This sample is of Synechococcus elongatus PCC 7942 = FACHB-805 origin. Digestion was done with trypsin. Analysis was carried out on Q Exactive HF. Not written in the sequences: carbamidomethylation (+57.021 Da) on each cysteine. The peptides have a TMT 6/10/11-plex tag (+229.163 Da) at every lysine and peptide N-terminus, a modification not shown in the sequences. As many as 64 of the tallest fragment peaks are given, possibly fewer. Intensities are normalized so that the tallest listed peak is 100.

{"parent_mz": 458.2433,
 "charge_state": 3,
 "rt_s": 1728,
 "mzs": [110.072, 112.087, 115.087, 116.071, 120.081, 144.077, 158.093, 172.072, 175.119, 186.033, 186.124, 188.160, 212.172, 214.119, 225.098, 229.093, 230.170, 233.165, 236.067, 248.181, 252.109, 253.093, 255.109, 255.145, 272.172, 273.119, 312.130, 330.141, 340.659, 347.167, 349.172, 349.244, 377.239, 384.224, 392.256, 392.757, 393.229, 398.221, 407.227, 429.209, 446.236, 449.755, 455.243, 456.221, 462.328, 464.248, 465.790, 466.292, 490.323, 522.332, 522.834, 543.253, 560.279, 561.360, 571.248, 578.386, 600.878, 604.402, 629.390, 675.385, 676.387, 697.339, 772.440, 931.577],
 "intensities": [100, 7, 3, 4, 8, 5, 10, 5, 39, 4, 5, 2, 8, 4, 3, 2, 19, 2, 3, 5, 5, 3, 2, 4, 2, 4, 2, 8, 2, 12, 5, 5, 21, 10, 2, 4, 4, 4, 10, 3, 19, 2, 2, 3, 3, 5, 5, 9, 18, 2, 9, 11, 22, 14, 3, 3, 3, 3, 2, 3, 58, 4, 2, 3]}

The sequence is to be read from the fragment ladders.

Precursor record: m/z 458.2433 | charge 3+ | neutral mass 1371.708 Da.

y-ion series, C-terminus onward, starting at 19.018 (water plus a proton):
y1 175.119: +156.101 = R
y3 347.167: +172.048 = a gap consistent with D + G
y4 446.236: +99.069 = V
y5 560.279: +114.043 = N
y6 697.339: +137.060 = H
The whole peptide (MH+) lies 675.38 above the last y ion, matching an unresolved gap

b ions in order from the N-terminus, measured from a proton (1.007):
b1 377.239: +376.232 = F with the terminal +229.16
b2 490.323: +113.084 = L/I
b3 561.360: +71.037 = A
b4 676.387: +115.027 = D

Together the steps give FLADHNV[gap 172.048]R, with each open stretch written as its mass. Read L as L or I.

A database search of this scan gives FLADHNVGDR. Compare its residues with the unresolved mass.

172.048 Da is GD, whose residues add up to 172.048.
Total: 1371.710 Da calculated, 1371.708 Da from the precursor.

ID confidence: 0.99
Assigned peaks: 175.119 y1, 347.167 y3, 446.236 y4, 560.279 y5, 697.339 y6, 349.172 y6^2, 377.239 b1, 490.323 b2, 561.360 b3, 676.387 b4, 407.227 b5^2, 464.248 b6^2, 158.093 y1-NH3, 273.119 y2-NH3, 330.141 y3-NH3, 429.209 y4-NH3, 543.253 y5-NH3, 340.659 y6-NH3^2, 398.221 b5-H2O^2, 455.243 b6-H2O^2, 349.244 a1, 462.328 a2, 186.124 internal NV-CO, 214.119 internal NV, 225.098 internal DH-CO, 252.109 internal HN, 253.093 internal DH, 110.072 imm H, 112.087 imm R-NH3, 120.081 imm F, 230.170 whole tag